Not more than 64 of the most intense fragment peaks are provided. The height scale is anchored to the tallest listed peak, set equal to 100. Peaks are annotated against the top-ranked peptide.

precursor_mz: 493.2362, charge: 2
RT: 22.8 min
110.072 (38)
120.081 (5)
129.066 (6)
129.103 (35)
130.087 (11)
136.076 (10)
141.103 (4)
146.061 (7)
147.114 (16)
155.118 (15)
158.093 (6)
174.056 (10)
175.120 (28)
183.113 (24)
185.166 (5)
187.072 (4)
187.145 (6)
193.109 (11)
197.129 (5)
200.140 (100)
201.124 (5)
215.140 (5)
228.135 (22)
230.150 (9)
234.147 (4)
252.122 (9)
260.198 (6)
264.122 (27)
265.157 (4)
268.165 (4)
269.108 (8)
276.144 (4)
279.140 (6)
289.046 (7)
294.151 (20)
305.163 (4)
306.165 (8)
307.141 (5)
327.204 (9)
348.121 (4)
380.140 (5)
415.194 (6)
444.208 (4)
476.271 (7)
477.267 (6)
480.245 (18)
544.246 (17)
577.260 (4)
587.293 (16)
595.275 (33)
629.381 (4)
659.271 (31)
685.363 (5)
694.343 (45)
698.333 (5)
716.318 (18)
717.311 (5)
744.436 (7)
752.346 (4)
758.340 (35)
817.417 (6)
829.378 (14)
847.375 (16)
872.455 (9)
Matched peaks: 147.114 (y1), 294.151 (y2), 544.246 (y4), 659.271 (y5), 758.340 (y6), 228.135 (b2), 327.204 (b3), 129.103 (y1-H2O), 130.087 (y1-NH3), 230.150 (y2-CH4SO), 480.245 (y4-CH4SO), 595.275 (y5-CH4SO), 694.343 (y6-CH4SO), 200.140 (a2), 136.076 (imm Y)
Sequences that fit: {"NLVDSYM(+15.99)K": 0.99}
Calculated mass: 984.4586 Da
Precursor mass error: -0.8 ppm
Share of listed intensity explained: 49%
Cleavages seen: 5 of 7
Measured neutral mass: 984.458 Da
Residues whose order the peaks leave open: N1-L2, S5-Y6

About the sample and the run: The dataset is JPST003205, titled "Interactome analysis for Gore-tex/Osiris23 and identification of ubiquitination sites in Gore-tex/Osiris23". The sample originates from Drosophila melanogaster. Conditions of this sample: strain: Schneider 2 (S2) cells; material: cultured cells; medium: Sf-900II serum-free medium. Protease for the digest: trypsin.